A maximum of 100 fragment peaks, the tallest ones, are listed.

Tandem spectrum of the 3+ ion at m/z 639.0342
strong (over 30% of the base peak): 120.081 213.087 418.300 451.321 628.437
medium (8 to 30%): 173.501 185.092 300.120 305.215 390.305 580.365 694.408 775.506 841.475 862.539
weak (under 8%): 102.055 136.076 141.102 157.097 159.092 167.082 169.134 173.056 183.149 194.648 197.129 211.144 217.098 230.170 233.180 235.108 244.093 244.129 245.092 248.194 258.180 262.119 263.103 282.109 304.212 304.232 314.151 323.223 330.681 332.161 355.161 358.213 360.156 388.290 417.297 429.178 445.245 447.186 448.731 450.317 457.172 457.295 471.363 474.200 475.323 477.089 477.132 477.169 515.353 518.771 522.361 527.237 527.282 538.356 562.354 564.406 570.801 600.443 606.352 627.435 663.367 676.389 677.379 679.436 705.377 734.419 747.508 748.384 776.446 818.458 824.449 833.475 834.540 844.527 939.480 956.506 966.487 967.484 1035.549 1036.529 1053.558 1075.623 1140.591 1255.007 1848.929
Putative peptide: [TMTpro]-IPLFSPDFNEK[TMTpro], probability 0.99
Mods: a TMTpro tag on the N-terminus and a TMTpro tag on K11
Theoretical neutral mass: 1914.0748 Da
Precursor mass error: +3.1 ppm
Cleavages seen: 10 of 10
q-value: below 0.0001
Protein: Zinc phosphodiesterase ELAC protein 2 (Elac2, Q80Y81)
Measured neutral mass: 1914.081 Da
Stretches of unproven order: none
Fragment assignments:
ion	m/z
imm E	102.055
imm F	120.081
internal SP-CO	157.097
internal SP-H2O	167.082
internal PL-CO	183.149
internal SP	185.092
internal PL	211.144
internal PD	213.087
internal FS-H2O	217.098
internal FS	235.108
internal NE	244.093
internal FN	262.119
internal DF	263.103
internal SPD-H2O	282.109
internal SPD	300.120
whole tag	305.215
internal FSP-H2O	314.151
internal FSP	332.161
internal PLF	358.213
internal PDF	360.156
a1	390.305
b1	418.300
internal PLFS	445.245
internal FSPD	447.186
y1	451.321
internal PDFN	474.200
b2	515.353
y6-NH3++	518.771
y6++	527.282
y2-H2O	562.354
y7++	570.801
y2	580.365
a3	600.443
b3	628.437
y3-NH3	677.379
y3	694.408
a4	747.508
b4	775.506
y4-NH3	824.449
a5	834.540
y4	841.475
b5-H2O	844.527
b5	862.539
y5-NH3	939.480
y5	956.506
y6-H2O	1035.549
y6-NH3	1036.529
y6	1053.558
y7	1140.591

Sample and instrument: The specimen is from Mus musculus. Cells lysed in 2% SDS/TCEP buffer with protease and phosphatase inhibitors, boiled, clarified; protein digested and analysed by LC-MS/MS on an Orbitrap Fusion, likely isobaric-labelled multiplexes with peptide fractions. Digestion protease: trypsin. The mass spectrometer used was Orbitrap Fusion, with HCD as the fragmentation method.